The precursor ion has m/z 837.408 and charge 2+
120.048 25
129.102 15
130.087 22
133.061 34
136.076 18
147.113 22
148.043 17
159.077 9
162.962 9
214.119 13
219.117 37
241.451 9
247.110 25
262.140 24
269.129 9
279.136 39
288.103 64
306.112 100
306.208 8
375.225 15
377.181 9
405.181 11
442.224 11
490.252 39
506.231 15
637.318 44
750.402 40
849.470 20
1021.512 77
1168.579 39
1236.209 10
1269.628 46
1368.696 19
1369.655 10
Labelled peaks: 129.102 [y1-H2O], 130.087 [y1-NH3], 147.113 [y1], 159.077 [b2], 219.117 [int M[Oxidation]V-CO], 247.110 [int M[Oxidation]V], 262.140 [y2], 288.103 [b3-H2O], 306.112 [b3], 375.225 [y3], 405.181 [b4], 490.252 [y4], 506.231 [b5], 637.318 [y5], 750.402 [y6], 849.470 [y7], 1021.512 [y9], 1168.579 [y10], 1269.628 [y11], 1368.696 [y12]
Peptide call: GTM[Oxidation]VTFGDVLFDLDK
ID confidence: 0.99
Modified residues: oxidation on M3; Cleavages seen: 12 of 14; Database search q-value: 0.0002; Residues the ladder does not order: G1-T2, G7-D8

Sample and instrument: The digesting enzyme was trypsin. Data acquired on Orbitrap Fusion. The peak lists were processed by MaxQuant, which moves fragments of known charge to their 1+ m/z.